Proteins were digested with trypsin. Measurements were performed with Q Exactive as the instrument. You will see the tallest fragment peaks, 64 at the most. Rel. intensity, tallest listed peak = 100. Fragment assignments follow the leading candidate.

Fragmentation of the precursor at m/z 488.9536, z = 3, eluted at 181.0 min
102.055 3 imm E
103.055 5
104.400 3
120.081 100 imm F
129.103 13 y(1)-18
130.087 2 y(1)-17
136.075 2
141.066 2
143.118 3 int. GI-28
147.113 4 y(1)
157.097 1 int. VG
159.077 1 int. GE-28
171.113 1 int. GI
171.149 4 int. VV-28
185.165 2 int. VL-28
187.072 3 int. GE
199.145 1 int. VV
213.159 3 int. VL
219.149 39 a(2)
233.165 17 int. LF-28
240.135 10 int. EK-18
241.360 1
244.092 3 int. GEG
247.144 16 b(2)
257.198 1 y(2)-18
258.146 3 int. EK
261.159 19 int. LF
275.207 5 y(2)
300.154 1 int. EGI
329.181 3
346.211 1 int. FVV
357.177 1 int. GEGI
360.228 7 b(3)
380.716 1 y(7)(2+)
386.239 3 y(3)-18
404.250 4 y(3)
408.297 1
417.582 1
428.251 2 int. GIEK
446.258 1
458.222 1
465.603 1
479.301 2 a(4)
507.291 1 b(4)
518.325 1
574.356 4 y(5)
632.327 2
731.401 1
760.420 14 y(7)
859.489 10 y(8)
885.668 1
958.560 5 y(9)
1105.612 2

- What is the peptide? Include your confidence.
  FVLFVVGEGIEKK
Posterior probability: 0.99

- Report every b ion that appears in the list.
  b2, b3 and b4.